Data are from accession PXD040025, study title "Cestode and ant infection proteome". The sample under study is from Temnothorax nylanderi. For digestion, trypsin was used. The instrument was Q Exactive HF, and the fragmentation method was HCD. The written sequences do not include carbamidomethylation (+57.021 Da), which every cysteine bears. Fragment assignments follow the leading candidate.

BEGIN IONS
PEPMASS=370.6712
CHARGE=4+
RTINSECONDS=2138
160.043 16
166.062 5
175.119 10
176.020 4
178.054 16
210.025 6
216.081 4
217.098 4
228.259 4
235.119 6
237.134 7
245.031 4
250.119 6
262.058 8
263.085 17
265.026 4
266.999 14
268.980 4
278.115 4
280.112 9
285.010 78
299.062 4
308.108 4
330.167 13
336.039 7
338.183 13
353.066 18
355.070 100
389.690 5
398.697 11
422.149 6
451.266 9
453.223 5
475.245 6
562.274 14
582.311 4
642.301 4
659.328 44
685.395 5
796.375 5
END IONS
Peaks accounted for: 175.12 y1, 280.11 a2, 308.11 b2, 330.17 y5²⁺, 338.18 y2, 389.69 y6-H2O²⁺, 398.70 y6²⁺, 422.15 b3, 475.25 y3, 562.27 y4, 642.30 y5-NH3, 659.33 y5
Top hit: CFNYVHPSHYR
How sure: secure, 99%
Other contenders: nothing close
PTMs: only the fixed ones
Chemical formula: C67H90N20O17S
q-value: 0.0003
Order not shown by the fragments: C1-F2, Y4-V5